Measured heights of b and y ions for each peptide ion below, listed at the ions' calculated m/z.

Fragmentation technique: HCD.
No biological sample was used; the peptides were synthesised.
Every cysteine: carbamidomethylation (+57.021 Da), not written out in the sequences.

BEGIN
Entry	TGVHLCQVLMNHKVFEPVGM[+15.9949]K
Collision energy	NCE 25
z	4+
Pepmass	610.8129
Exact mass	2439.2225
peak_mz	Int.	ion
147.1128	7	y1
159.0764	6	b2
258.1448	4	b3
274.1490	31	y5++
294.1482	2	y2
334.6629	5	b6++
351.1697	11	y3
395.2037	6	b4
398.6922	43	b7++
448.2263	49	b8++
450.2381	4	y4
478.2407	10	y12+++
504.7684	13	b9++
506.9271	3	b13+++
508.2878	4	b5
515.9354	19	y13+++
525.7863	5	y9++
539.9500	8	b14+++
547.2908	64	y5
548.9582	6	y14+++
570.2886	3	b10++
588.9727	4	b15+++
591.6444	4	y15+++
594.3157	16	y10++
631.9869	27	b16+++
644.9879	7	y16+++
651.3372	28	y11++
664.3378	7	b17+++
668.3185	12	b6
676.3334	12	y6
682.6826	6	y17+++
697.3607	9	b18+++
716.3678	6	b19+++
716.8574	80	y12++
728.3690	16	y18+++
759.8870	8	b13++
761.3917	15	y19+++
773.3995	100	y13++
780.3989	14	y20+++
796.3770	39	b7
809.4213	11	b14++
822.9337	17	y14++
886.9630	4	y15++
895.4454	32	b8
922.4703	6	y8
947.4767	14	b16++
1008.5295	6	b9
END

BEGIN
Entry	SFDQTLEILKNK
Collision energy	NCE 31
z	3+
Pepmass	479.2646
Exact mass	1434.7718
peak_mz	Int.	ion
147.1128	10	y1
235.1077	41	b2
251.6710	3	y4++
261.1557	32	y2
308.2130	4	y5++
350.1347	9	b3
372.7343	3	y6++
389.2507	27	y3
429.2764	6	y7++
478.1932	1	b4
479.8002	25	y8++
502.3347	33	y4
543.8295	15	y9++
579.2409	4	b5
601.3430	100	y10++
615.4188	29	y5
674.8772	10	y11++
744.4614	38	y6
821.3676	1	b7
857.5455	23	y7
958.5931	27	y8
1201.6787	1	y10
END

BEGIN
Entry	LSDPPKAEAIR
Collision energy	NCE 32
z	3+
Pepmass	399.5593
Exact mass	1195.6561
peak_mz	Int.	ion
175.1190	7	y1
201.1234	5	b2
288.2030	1	y2
316.1503	1	b3
344.2110	5	y6++
359.2401	5	y3
392.7374	33	y7++
441.2638	100	y8++
488.2827	5	y4
498.7773	1	y9++
542.2933	4	y10++
559.3198	20	y5
687.4148	12	y6
784.4676	40	y7
881.5203	5	y8
END

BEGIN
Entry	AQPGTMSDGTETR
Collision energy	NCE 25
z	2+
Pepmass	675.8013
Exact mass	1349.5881
peak_mz	Int.	ion
200.1030	13	b2
276.1666	2	y2
563.2784	2	y5
576.2535	100	y11++
765.3373	4	y7
896.3778	3	y8
997.4255	2	y9
1054.4470	1	y10
1151.4998	30	y11
END

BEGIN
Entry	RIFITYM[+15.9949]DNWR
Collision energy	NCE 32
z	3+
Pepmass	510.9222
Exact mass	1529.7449
peak_mz	Int.	ion
175.1190	22	y1
238.1242	1	y3++
270.1924	12	b2
316.2000	6	b5++
361.1983	19	y2
369.1554	6	y5++
397.7316	1	b6++
417.2609	77	b3
450.6871	13	y6++
475.2412	54	y3
501.2109	1	y7++
530.3449	89	b4
590.2681	100	y4
631.3926	84	b5
737.3035	71	y5
794.4559	38	b6
900.3669	23	y6
941.4913	1	b7
1001.4146	6	y7
END

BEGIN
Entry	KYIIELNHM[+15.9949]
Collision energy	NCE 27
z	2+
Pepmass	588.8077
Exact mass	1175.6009
peak_mz	Int.	ion
166.0532	35	y1
292.1656	32	b2
303.1122	29	y2
405.2496	37	b3
417.1551	22	y3
506.2847	27	b8++
518.3337	26	b4
524.7603	2	y8++
530.2391	26	y4
647.3763	14	b5
659.2817	53	y5
760.4603	12	b6
772.3658	85	y6
874.5033	19	b7
885.4499	100	y7
1011.5622	23	b8
1048.5132	73	y8
END

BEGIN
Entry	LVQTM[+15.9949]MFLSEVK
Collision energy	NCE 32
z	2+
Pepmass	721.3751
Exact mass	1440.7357
peak_mz	Int.	ion
147.1128	63	y1
213.1598	76	b2
246.1812	73	y2
341.2183	29	b3
375.2238	19	y3
442.2660	11	b4
462.2558	100	y4
500.7457	7	y8++
551.2696	8	y9++
575.3399	73	y5
615.2989	12	y10++
664.8331	2	y11++
720.3419	3	b6
722.4083	69	y6
853.4488	76	y7
867.4103	6	b7
1000.4842	42	y8
1067.5264	3	b9
1101.5319	78	y9
1229.5905	55	y10
1328.6588	5	y11
END

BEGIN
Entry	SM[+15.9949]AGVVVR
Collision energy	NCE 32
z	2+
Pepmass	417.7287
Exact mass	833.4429
peak_mz	Int.	ion
175.1190	22	y1
235.0747	19	b2
274.1874	6	y2
306.1118	3	b3
363.1333	1	b4
373.2558	11	y3
472.3242	6	y4
529.3456	40	y5
600.3828	100	y6
END

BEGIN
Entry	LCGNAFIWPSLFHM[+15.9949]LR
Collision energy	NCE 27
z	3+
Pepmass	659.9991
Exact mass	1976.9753
peak_mz	Int.	ion
175.1190	6	y1
274.1220	34	b2
286.6523	1	y4++
288.2030	1	y2
331.1435	5	b3
360.1865	1	y5++
416.7285	1	y6++
435.2384	4	y3
445.1864	4	b4
460.2446	2	y7++
508.7709	70	y8++
516.2235	6	b5
572.2973	11	y4
601.8106	55	y9++
658.3526	22	y10++
663.2919	13	b6
719.3657	13	y5
731.8868	31	y11++
767.4054	17	y12++
776.3760	10	b7
824.4269	9	y13++
832.4498	4	y6
852.9376	74	y14++
919.4818	12	y7
932.9529	30	y15++
962.4553	5	b8
1016.5346	100	y8
1202.6139	32	y9
1315.6980	9	y10
1462.7664	1	y11
END

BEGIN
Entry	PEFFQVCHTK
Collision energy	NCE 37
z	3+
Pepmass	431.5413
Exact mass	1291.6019
peak_mz	Int.	ion
147.1128	9	y1
227.1026	100	b2
248.1605	19	y2
273.1287	2	y4++
374.1711	69	b3
385.2194	24	y3
460.2263	1	y7++
521.2394	15	b4
545.2501	33	y4
644.3185	18	y5
649.2980	3	b5
748.3665	1	b6
772.3770	4	y6
919.4454	4	y7
END

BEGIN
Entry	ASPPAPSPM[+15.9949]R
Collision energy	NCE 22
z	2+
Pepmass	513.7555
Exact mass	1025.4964
peak_mz	Int.	ion
159.0764	1	b2
175.1190	1	y1
256.1292	1	b3
337.6682	1	y6++
353.1819	1	b4
386.1945	1	y7++
419.2071	1	y3
424.2191	1	b5
434.7209	100	y8++
478.2369	1	y9++
603.2919	2	y5
608.3038	1	b7
674.3290	1	y6
771.3818	4	y7
868.4346	1	y8
END

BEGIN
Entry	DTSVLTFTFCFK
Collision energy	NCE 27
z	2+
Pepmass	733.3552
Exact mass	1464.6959
peak_mz	Int.	ion
147.1128	7	y1
217.0819	12	b2
294.1812	8	y2
304.1139	15	b3
403.1823	15	b4
454.2119	11	y3
516.2664	8	b5
581.8019	2	y9++
601.2803	14	y4
617.3141	7	b6
702.3279	20	y5
849.3964	42	y6
950.4440	93	y7
1063.5281	100	y8
1162.5966	15	y9
1249.6285	14	y10
END

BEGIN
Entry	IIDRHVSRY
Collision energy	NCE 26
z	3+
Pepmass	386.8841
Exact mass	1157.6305
peak_mz	Int.	ion
182.0812	1	y1
227.1754	2	b2
262.6450	1	y4++
318.1848	2	b5++
331.1745	1	y5++
338.1823	1	y2
342.2024	1	b3
367.7190	1	b6++
409.2250	10	y6++
411.2350	1	b7++
425.2143	5	y3
466.7385	61	y7++
498.3035	2	b4
523.2805	100	y8++
524.2827	12	y4
635.3624	3	b5
661.3416	1	y5
END